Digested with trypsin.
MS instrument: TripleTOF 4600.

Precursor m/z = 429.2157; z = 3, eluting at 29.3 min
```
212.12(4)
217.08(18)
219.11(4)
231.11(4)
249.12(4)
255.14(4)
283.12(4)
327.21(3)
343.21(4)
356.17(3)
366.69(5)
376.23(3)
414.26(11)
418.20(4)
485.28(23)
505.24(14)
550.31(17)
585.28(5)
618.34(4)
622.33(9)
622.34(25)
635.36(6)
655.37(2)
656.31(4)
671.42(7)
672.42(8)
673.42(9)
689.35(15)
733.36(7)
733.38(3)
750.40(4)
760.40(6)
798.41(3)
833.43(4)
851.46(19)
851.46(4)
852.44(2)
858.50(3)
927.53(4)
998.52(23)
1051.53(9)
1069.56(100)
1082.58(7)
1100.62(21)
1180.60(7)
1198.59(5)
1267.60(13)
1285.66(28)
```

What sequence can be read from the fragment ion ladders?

The neutral mass of the precursor (m/z 429.2157, 3+) is 1284.625 Da.

The y series goes from the C-terminus, and its starting value is water plus a proton (19.018):
y? 343.21: +324.19 = a gap that this step does not resolve
y? 485.28: +142.07 = a gap consistent with A + A
y? 622.34: +137.06 = H
y? 750.40: +128.06 = Q
y? 851.46: +101.06 = T
y? 998.52: +147.06 = F
y? 1069.56: +71.04 = A
y? 1198.59: +129.03 = E
How far from the last y ion to MH+? 87.04 = S

The steps fix SEAFTQH[gap 142.07][gap 324.19], where a mass stands for residues that they leave open.

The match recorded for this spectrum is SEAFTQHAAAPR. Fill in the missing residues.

The gap of 142.07 is AA, calculated 142.074.
The gap of 324.19 is APR, calculated 324.191.
Its calculated mass is 1284.621 Da, and the precursor gives 1284.625.

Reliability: 99%
Peak assignments: 217.08 b2 | 343.21 y3 | 485.28 y5 | 622.34 y6 | 733.38 y7-NH3 | 750.40 y7 | 833.43 y8-H2O | 851.46 y8 | 998.52 y9 | 1051.53 y10-H2O | 1069.56 y10 | 1180.60 y11-H2O | 1198.59 y11